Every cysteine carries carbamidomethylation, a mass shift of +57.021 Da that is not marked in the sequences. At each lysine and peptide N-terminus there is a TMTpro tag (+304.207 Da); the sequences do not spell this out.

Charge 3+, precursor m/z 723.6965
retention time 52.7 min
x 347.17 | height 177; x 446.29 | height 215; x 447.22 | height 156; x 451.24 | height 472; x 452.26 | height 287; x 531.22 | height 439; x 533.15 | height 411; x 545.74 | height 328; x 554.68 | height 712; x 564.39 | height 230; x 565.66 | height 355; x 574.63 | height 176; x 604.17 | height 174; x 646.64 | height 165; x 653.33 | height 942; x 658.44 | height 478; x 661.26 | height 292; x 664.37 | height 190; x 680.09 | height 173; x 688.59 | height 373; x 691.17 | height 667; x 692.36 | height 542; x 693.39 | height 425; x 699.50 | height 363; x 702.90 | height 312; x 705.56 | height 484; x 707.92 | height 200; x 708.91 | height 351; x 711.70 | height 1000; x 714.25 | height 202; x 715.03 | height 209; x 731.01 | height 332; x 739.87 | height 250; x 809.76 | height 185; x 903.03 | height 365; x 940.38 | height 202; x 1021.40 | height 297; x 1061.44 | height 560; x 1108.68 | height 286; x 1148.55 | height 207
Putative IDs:
- DIQMTQSPSSVSASVGDR	90%
Monoisotopic mass: 2168.0704 Da | Mass error: -1.3 ppm | Explained intensity: 36% | Bonds covered: 10 of 17 | Precursor neutral mass: 2168.068 Da | Cleavage: one end was not made by the enzyme
Fragment matches:
  347.17 y3+ +GDR
  446.29 y4+ +V
  533.15 y5+ +S
  604.17 y6+ +A
  691.17 y7+ +S
  1061.44 y11+
  531.22 y11++
  1148.55 y12+ +S
  574.63 y12++
  661.26 b3+ +DIQ
  1021.40 b6+ +MTQ
  646.64 b9++ +SPS
  739.87 b11++ +SV
  940.38 b16++
  731.01 b11-H2O++
  903.03 b15-H2O++
  809.76 b13-H2O++ or y16-H2O++

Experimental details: Sample species: Homo sapiens. The study asks how extracellular matrix remodelling in heart failure changes the RNA-binding protein hnRNPC, its localisation to the sarcomeric Z-disk, and alternative splicing. The proteomics part uses hnRNPC immunoprecipitation and TMT-labelled quantitative proteomics. Protein digestion was performed with trypsin. Instrument used: Orbitrap Fusion Lumos. Fragmentation used: CID. MS2 resolution: low (0.5 m/z tolerance).